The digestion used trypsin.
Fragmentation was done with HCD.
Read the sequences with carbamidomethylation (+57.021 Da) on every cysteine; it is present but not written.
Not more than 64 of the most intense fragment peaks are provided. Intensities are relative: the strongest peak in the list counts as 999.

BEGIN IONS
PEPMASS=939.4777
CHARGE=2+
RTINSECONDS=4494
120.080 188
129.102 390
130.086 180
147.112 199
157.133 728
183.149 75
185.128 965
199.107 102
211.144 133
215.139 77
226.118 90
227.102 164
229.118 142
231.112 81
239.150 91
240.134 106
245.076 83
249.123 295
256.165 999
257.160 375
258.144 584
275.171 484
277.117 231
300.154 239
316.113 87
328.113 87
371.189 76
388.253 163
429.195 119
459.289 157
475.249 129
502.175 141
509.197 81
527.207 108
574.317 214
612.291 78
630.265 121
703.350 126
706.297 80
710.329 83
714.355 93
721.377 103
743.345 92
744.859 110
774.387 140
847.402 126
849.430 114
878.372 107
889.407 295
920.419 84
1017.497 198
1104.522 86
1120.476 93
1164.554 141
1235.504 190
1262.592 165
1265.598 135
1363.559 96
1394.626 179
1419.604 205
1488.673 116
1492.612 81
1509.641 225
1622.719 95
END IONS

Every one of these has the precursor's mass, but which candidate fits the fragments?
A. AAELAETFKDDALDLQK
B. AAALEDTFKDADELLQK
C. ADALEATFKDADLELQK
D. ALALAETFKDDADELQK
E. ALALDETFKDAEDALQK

Option: E; peptide: ALALDETFKDAEDALQK.

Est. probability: 99%
Annotated peaks:
256.165 b3+
185.128 b2+
157.133 a2+
258.144 y2-NH3+
275.171 y2+
129.102 y1-H2O+
257.160 y2-H2O+
889.407 y8+
249.123 internal TF
300.154 internal ALD
574.317 y5+
147.112 y1+
1017.497 y9+
120.080 F immonium
130.086 y1-NH3+
388.253 y3+
459.289 y4+
229.118 internal LD
774.387 y7+
703.350 y6+
847.402 y15++
429.195 internal ALDE
714.355 b7+
316.113 internal DAE
710.329 b13++
245.076 internal DE
231.112 internal TF-H2O